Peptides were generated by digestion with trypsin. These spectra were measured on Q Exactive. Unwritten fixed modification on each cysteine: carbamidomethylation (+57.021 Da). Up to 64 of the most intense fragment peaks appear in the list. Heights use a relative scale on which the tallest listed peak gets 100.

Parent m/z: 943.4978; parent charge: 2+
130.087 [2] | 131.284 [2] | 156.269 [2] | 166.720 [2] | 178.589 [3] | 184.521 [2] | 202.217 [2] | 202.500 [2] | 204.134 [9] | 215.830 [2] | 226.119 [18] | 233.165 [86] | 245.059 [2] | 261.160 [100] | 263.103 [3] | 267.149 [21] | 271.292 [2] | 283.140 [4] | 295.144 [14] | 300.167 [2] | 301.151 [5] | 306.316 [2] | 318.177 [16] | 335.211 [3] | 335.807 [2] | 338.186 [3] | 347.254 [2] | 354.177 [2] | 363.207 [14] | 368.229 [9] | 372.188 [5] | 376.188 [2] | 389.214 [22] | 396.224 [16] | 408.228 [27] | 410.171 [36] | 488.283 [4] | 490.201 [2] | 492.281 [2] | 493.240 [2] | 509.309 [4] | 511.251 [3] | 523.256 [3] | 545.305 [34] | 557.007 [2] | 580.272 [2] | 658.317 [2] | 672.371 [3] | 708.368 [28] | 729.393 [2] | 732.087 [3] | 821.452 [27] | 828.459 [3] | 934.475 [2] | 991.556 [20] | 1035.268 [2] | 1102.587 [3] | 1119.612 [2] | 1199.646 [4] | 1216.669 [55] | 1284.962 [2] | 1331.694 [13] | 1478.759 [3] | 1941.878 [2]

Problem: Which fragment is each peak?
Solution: y2 (204.134), y3 (318.177), y4 (389.214), y5 (488.283), y6 (545.305), y7 (708.368), y8 (821.452), y10 (991.556), y11 (1119.612), y12 (1216.669), y13 (1331.694), y14 (1478.759), b2 (261.160), b3 (408.228), y1-NH3 (130.087), y3-H2O (300.167), y3-NH3 (301.151), y4-NH3 (372.188), y11-NH3 (1102.587), y12-NH3 (1199.646), a2 (233.165), PQ internal (226.119), FD internal (263.103), FF-CO internal (267.149), PQG internal (283.140), FF internal (295.144), PQGI internal (396.224), FFD internal (410.171), PQGIL internal (509.309), LFFD internal (523.256), PQGILY internal (672.371)

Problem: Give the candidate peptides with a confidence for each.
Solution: FLFFDPQGILYGVANGK (high)

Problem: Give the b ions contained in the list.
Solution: b2 and b3.

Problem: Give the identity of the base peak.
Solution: m/z 261.160 is b2: the first 2 residues (FL), charge 1+.

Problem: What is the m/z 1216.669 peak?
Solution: m/z 1216.669 is assigned as y12, that is, the last 12 residues (PQGILYGVANGK), charge 1+.

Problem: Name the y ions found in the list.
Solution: y2, y3, y4, y5, y6, y7, y8, y10, y11, y12, y13 and y14.